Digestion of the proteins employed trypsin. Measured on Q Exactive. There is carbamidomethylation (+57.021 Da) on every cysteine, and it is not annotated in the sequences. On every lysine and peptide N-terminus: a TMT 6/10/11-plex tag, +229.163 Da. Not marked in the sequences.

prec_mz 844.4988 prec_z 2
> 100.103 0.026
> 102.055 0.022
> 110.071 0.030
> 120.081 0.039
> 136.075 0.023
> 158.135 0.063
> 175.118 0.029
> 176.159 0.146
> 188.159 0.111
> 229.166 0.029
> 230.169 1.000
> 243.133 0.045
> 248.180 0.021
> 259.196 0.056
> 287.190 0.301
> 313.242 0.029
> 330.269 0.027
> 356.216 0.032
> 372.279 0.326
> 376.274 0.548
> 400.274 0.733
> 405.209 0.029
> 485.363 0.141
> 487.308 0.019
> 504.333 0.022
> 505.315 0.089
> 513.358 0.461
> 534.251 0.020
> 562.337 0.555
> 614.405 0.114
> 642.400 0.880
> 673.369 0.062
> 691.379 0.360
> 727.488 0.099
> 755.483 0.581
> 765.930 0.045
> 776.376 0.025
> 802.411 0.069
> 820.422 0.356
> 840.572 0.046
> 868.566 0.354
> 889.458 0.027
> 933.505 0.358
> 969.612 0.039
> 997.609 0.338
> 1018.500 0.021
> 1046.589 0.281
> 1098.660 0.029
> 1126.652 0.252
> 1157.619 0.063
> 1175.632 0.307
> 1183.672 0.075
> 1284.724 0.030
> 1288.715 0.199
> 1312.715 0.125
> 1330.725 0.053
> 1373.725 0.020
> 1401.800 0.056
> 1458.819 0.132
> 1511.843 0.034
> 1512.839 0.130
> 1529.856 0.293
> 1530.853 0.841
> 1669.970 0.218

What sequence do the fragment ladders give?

Precursor: m/z 844.4988; charge: 2+; neutral mass: 1686.983 Da.

The y series is read from the C-terminus and starts from water plus a proton (19.018):
y1 376.274: +357.256 = K(+229.16)
y2 505.315: +129.041 = E
y3 562.337: +57.022 = G
y4 691.379: +129.042 = E
y5 820.422: +129.043 = E
y6 933.505: +113.083 = L/I
y7 1046.589: +113.084 = L/I
y8 1175.632: +129.043 = E
y9 1288.715: +113.083 = L/I
y10 1401.800: +113.085 = L/I
The last y ion falls 286.19 short of MH+, which corresponds to G with the terminal +229.16

b series from the N-terminal end, starting value H+ (1.007):
b1 287.190: +286.183 = G with the terminal +229.16
b2 400.274: +113.084 = L/I
b3 513.358: +113.084 = L/I
b4 642.400: +129.042 = E
b5 755.483: +113.083 = L/I
b6 868.566: +113.083 = L/I
b7 997.609: +129.043 = E
b8 1126.652: +129.043 = E
b9 1183.672: +57.020 = G
b10 1312.715: +129.043 = E
Difference between MH+ less water and the last b ion: 357.26 = K(+229.16)

Matched peptide: GLIELLEEGEK. Calculated mass: 1686.981 Da. The ladders do not distinguish L from I.

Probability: 0.99
Peak identities: {"230.169": "cleaved tag", "642.400": "b4", "400.274": "b2", "755.483": "b5", "562.337": "y3", "376.274": "y1", "513.358": "b3", "691.379": "y4", "933.505": "y6", "820.422": "y5", "868.566": "b6", "997.609": "b7", "372.279": "a2", "1175.632": "y8", "287.190": "b1", "1046.589": "y7", "1126.652": "b8", "1288.715": "y9", "485.363": "a3", "1312.715": "b10", "614.405": "a4", "727.488": "a5", "505.315": "y2", "1183.672": "b9", "802.411": "y5-H2O", "1157.619": "y8-H2O", "673.369": "y4-H2O", "259.196": "a1", "1401.800": "y10", "840.572": "a6", "243.133": "internal IE", "969.612": "a7", "356.216": "internal LIE", "1284.724": "a10", "1098.660": "a8", "102.055": "imm. E", "487.308": "y2-H2O"}